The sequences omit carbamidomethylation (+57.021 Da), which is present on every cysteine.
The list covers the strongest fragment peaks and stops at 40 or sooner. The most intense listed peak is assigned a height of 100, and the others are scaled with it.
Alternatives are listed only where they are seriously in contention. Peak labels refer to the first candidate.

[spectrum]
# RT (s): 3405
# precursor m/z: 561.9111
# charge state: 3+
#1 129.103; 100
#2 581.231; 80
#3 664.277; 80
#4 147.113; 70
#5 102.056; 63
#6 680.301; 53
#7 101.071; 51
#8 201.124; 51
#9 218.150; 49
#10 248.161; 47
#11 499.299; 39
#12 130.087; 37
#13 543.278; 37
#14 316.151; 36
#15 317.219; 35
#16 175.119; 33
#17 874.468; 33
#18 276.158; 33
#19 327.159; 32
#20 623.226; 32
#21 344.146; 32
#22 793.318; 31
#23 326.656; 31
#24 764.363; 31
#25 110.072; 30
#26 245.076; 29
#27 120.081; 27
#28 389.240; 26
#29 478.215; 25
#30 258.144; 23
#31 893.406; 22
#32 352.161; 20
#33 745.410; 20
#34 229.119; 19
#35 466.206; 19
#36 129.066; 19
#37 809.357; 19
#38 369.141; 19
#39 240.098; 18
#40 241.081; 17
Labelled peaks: 147.113: y_1, 248.161: y_2, 478.215: y_4, 664.277: y_6, 793.318: y_7, 129.103: y_1-H2O, 130.087: y_1-NH3, 102.056: imm(E), 120.081: imm(F)
Putative IDs: {"IKFEN(deam)EEEGEDDTK": "likely"}

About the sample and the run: The sample: organism: Gallus gallus; fraction: high-pH fraction 7. The peptides come from proteins digested with trypsin. Fragment spectra were generated by HCD and measured on Q Exactive.